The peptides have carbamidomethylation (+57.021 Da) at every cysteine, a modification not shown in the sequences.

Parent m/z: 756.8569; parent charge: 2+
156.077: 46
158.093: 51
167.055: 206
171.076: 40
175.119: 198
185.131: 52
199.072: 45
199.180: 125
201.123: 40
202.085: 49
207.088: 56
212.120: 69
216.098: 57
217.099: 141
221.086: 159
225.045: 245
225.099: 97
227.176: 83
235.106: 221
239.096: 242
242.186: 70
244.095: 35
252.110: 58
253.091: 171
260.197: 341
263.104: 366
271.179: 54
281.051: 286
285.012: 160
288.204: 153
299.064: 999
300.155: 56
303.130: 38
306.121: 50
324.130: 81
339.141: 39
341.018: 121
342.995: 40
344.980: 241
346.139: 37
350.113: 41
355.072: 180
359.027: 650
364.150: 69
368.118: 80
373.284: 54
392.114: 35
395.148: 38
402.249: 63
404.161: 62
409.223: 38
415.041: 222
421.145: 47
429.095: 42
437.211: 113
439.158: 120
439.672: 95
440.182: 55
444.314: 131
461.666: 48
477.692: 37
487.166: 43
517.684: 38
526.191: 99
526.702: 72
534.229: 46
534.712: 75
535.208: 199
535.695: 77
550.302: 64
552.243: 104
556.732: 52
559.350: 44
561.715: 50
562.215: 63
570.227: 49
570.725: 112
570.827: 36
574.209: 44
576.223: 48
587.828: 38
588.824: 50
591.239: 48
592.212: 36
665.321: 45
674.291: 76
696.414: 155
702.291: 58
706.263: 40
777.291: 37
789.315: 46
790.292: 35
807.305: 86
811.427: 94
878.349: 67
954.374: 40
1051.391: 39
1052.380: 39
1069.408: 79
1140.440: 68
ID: FDTNSHN[Deamidated]HDALLK (0.95)
Modified residues: deamidation on N7 | Explained intensity: 29% | Backbone bonds with an ion: 8 of 12 | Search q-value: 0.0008 | Order not shown by the fragments: F1-D2, N4-H6, L12-K13
Interpreted peaks: a(2)+ at 235.11 | y(2)-H2O+ at 242.19 | y(2)+ at 260.20 | b(2)+ at 263.10 | int. DAL at 300.16 | int. TNS at 303.13 | int. HDA at 324.13 | int. NSH at 339.14 | b(3)-H2O+ at 346.14 | b(3)+ at 364.15 | y(3)+ at 373.28 | int. N[Deamidated]HDA at 439.16 | y(4)+ at 444.31 | b(8)++ at 477.69 | b(9)-H2O++ at 526.19 | b(9)-NH3++ at 526.70 | b(9)++ at 535.21 | y(5)+ at 559.35 | b(10)-H2O++ at 561.72 | b(10)-NH3++ at 562.22 | b(10)++ at 570.73 | a(6)+ at 674.29 | y(6)+ at 696.41 | b(6)+ at 702.29 | y(7)+ at 811.43 | b(8)+ at 954.37 | b(9)-H2O+ at 1051.39 | b(9)-NH3+ at 1052.38 | b(9)+ at 1069.41 | b(10)+ at 1140.44

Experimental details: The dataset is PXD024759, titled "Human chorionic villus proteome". Origin (species): Homo sapiens. Sample conditions: material: chorionic villus. The peptides result from digestion with trypsin. Instrument used: Q Exactive.